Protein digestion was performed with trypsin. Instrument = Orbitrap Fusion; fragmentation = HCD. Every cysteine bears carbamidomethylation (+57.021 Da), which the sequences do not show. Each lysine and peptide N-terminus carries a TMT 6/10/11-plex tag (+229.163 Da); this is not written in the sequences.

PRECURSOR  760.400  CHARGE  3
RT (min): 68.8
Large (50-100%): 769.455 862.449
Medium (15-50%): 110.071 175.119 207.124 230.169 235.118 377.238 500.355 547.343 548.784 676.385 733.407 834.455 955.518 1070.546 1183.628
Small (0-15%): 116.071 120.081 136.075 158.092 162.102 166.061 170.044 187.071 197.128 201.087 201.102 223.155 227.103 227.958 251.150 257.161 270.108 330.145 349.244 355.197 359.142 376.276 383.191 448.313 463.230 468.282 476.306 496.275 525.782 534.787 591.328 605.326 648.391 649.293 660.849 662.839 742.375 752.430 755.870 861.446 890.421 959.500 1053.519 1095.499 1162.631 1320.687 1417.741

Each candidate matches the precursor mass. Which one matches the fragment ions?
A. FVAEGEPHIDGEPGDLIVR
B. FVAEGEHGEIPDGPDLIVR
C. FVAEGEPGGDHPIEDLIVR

A, i.e. FVAEGEPHIDGEPGDLIVR. Matched fragment ions of the b and y series: 21 for A, 12 for B and 13 for C.

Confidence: 0.99
Peak assignments: 862.449 [b6]; 769.455 [y7]; 955.518 [y9]; 1070.546 [y10]; 110.071 [imm H]; 733.407 [b5]; 1183.628 [y11]; 235.118 [PH internal]; 500.355 [y4]; 207.124 [PH-CO internal]; 834.455 [a6]; 676.385 [b4]; 175.119 [y1]; 547.343 [b3]; 230.169 [intact tag]; 548.784 [b8 2+]; 377.238 [b1]; 476.306 [b2]; 270.108 [PGD internal]; 959.500 [b7]; 383.191 [PGDL internal]; 223.155 [HI-CO internal]; 755.870 [b12 2+]; 187.071 [EG internal]; 1320.687 [y12]; 448.313 [a2]; 752.430 [y7-NH3]; 1417.741 [y13]; 496.275 [PGDLI internal]; 662.839 [b10 2+]; 349.244 [a1]; 463.230 [PHID internal]; 648.391 [a4]; 890.421 [b15 2+]; 251.150 [HI internal]; 649.293 [PHIDGE internal]; 120.081 [imm F]; 660.849 [y12 2+]; 257.161 [y2-NH3]; 1053.519 [y10-NH3]; 605.326 [b9 2+]; 158.092 [y1-NH3]; 227.103 [EP internal]; 201.087 [AE internal]